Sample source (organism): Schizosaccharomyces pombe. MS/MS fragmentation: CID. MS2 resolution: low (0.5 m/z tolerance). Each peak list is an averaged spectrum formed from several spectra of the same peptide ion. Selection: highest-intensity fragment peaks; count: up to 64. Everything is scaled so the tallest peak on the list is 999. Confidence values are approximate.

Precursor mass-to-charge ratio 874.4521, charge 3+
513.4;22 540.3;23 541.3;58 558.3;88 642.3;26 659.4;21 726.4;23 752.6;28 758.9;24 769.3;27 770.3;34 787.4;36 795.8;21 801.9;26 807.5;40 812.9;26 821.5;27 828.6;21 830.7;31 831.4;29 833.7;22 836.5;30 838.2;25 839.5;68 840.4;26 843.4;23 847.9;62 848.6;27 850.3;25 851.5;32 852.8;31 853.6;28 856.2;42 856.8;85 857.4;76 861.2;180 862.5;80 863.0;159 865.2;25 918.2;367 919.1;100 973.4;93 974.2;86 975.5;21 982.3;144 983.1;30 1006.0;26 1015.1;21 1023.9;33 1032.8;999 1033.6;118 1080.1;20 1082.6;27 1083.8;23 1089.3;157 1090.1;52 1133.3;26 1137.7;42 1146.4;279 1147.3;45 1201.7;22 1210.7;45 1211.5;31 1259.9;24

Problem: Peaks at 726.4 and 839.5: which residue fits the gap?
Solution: Gap 113.1: leucine or isoleucine (L/I), residue mass 113.1.

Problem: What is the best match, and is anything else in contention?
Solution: NSENITQNPIEGELGSVIVEHLTK (99%)

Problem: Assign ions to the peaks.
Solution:
y6 726.4
y7 839.5
y10 1082.6
y16++ 861.2
y17++ 918.2
y18++ 982.3
y19++ 1032.8
y20++ 1089.3
y21++ 1146.4
y22++ 1210.7
b5 558.3
b6 659.4
b7 787.4
y7-H2O 821.5
b5-H2O 540.3
y18-H2O++ or y18-NH3++ 973.4
y7 M+1 840.4

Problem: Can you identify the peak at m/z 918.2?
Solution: m/z 918.2 is assigned as y17++, that is, the last 17 residues (NPIEGELGSVIVEHLTK), charge 2+.

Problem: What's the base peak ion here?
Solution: mz=1032.8; ion=y19++; description=the last 19 residues (TQNPIEGELGSVIVEHLTK), charge 2+

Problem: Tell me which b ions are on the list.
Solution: b5, b6 and b7.